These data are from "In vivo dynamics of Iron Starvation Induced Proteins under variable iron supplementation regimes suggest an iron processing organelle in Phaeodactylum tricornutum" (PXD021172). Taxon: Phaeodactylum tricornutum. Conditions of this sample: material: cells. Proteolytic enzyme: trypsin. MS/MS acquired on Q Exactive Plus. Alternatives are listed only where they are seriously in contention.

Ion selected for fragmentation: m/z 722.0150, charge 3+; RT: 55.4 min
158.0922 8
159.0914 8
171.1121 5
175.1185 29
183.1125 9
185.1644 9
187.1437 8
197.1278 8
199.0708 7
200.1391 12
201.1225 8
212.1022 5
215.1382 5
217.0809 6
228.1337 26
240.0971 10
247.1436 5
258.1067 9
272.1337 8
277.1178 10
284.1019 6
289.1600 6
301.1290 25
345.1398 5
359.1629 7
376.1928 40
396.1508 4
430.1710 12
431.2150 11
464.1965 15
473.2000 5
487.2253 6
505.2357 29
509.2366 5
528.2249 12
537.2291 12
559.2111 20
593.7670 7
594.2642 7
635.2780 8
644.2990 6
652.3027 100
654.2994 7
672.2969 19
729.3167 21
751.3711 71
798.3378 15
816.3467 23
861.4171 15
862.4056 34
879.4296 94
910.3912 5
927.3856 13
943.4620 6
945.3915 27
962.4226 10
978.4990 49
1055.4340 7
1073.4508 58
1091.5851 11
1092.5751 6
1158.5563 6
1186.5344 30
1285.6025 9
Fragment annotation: 652.30 -> y5, 879.43 -> y7, 751.37 -> y6, 1073.45 -> b9, 978.50 -> y8, 376.19 -> y3, 862.41 -> y7-17, 1186.53 -> b10, 175.12 -> y1, 505.24 -> y4, 945.39 -> b8, 228.13 -> internal-VQ, 301.13 -> b2, 816.35 -> b7, 729.32 -> b6, 559.21 -> b4, 672.30 -> b5, 464.20 -> b8-18^2, 861.42 -> y7-18, 798.34 -> b7-18, 927.39 -> b8-18, 430.17 -> b3, 200.14 -> internal-VQ-28, 537.23 -> b9^2, 528.22 -> b9-18^2, 431.22 -> y7-18^2, 1091.59 -> y9, 240.10 -> internal-EQ-18, 277.12 -> internal-FE, 1285.60 -> b11, 258.11 -> internal-EQ, 635.28 -> y5-17, 158.09 -> y1-17, 272.13 -> y2-17, 594.26 -> b10^2 M+1, 593.77 -> b10^2, 359.16 -> y3-17, 199.07 -> internal-SE-18, 1055.43 -> b9-18, 289.16 -> y2, 217.08 -> internal-SE, 487.23 -> y4-18, 644.30 -> a5, 473.20 -> b8^2, 509.24 -> internal-HEEL, 171.11 -> internal-LG, 345.14 -> internal-SEQ, 247.14 -> internal-VF, 396.15 -> internal-HEE
First choice: YHEELGSEQLVQVFESNR - confident
Molecular formula: C94H142N26O33
Explained intensity: 90%
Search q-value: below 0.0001
Protein: Clathrin heavy chain (CHC, B7G4Y3)
Position in protein: 676-693
Species: Phaeodactylum tricornutum
Order not fixed by the main ion series: Y1-H2